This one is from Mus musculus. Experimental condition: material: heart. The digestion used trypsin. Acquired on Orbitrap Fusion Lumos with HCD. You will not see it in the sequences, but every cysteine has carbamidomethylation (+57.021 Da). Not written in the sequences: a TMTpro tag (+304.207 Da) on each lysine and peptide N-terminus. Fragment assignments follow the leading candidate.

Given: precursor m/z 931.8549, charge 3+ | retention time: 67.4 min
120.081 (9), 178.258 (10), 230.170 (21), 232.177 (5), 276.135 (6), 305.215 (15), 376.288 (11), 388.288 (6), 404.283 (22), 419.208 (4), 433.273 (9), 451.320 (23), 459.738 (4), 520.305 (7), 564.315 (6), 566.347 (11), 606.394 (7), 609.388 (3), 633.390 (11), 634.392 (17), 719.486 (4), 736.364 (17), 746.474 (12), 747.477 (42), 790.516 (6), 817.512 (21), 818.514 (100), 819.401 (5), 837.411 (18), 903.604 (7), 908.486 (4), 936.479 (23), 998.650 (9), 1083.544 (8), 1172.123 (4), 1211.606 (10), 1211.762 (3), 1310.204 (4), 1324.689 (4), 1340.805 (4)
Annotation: 451.320 -> y1 +K; 566.347 -> y2 +D; 998.650 -> y3 +K; 1211.762 -> y5 +NV; 1340.805 -> y6 +E; 404.283 -> b1 +V; 564.315 -> b2 +C; 736.364 -> b4 +GD; 837.411 -> b5 +T; 936.479 -> b6 +V; 1083.544 -> b7 +F; 1211.606 -> b8 +Q; 1324.689 -> b9 +L; 819.401 -> b5-H2O; 376.288 -> a1; 908.486 -> a6; 120.081 -> imm F; 305.215 -> cleaved tag
Likeliest peptide: VCGDTVFQLQENVKDK picked at isotope +1 (0.90)
Modified residues: only the fixed ones | Elemental formula: C104[13C]21H205N25[15N]6O37S | Monoisotopic mass: 2791.5360 Da | Cleavages seen: 13 of 15 | From protein: Integrin alpha-7 (Itga7, Q61738) | Protein's organism: Mus musculus | Measured neutral mass: 2792.543 Da (M+1 peak) | Order not shown by the fragments: G3-D4, N12-V13